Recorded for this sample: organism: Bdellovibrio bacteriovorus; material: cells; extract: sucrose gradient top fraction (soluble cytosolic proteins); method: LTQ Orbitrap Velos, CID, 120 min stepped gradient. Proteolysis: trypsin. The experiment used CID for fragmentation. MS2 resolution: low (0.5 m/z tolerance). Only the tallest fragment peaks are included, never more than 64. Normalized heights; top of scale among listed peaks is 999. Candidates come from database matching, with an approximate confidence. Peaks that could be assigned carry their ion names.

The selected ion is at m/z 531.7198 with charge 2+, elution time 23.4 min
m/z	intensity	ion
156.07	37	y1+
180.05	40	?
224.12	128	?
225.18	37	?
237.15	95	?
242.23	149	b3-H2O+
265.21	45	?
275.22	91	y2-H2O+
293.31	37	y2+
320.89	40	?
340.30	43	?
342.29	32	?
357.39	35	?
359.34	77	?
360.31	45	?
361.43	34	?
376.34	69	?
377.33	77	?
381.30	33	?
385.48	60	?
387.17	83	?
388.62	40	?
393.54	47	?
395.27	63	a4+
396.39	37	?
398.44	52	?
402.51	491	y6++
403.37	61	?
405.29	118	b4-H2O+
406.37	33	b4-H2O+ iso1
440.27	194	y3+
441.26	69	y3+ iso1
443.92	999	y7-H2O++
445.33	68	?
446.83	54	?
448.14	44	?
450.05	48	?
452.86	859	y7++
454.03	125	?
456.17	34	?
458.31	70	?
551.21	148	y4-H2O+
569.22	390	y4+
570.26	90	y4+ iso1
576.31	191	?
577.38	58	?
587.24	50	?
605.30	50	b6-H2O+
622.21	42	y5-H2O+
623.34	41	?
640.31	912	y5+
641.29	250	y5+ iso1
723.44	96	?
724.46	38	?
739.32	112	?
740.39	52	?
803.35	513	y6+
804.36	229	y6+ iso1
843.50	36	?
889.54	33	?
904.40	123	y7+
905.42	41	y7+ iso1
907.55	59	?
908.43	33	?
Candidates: {"GTTYAEM(ox)HH": "firm"}
Modified residues: oxidation on M7; Chemical formula: C44H63N13O16S; Theoretical neutral mass: 1061.4236 Da; Matched intensity: 71%; Cleavages seen: 7 of 8; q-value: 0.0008; Order not shown by the fragments: G1-T2